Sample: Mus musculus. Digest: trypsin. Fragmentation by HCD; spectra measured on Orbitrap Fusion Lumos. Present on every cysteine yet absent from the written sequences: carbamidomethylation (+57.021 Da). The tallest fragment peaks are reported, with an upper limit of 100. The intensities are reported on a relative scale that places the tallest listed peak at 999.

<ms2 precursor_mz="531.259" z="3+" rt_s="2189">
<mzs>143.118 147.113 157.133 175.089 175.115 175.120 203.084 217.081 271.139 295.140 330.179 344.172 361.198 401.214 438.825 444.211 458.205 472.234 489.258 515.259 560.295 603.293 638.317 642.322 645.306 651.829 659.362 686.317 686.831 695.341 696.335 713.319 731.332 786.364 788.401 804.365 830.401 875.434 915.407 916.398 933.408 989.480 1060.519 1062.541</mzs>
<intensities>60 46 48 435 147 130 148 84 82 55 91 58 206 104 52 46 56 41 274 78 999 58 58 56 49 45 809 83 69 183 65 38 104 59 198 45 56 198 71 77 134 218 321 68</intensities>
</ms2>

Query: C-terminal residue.
Arginine (R).

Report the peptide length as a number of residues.
13 residues in total.

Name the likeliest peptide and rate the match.
1) AMSK[+114.0429]ANSEVAQWR: 99%

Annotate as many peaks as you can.
y(1) (175.120); y(2) (361.198); y(3) (489.258); y(4) (560.295); y(5) (659.362); y(5)++ (330.179); y(6) (788.401); y(7) (875.434); y(8) (989.480); y(9) (1060.519); y(10)++ (651.829); y(11)++ (695.341); b(2) (203.084); b(5) (603.293); b(7) (804.365); b(8) (933.408); y(2)-NH3 (344.172); y(3)-NH3 (472.234); y(11)-NH3++ (686.831); b(7)-H2O (786.364); b(8)-H2O (915.407); b(8)-H2O++ (458.205); a(2) (175.089); SE internal (217.081); SK[+114.0429]A internal (401.214); SK[+114.0429]AN internal (515.259)

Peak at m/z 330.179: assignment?
m/z 330.179 corresponds to y(5)++, i.e. the last 5 residues (VAQWR), charge 2+.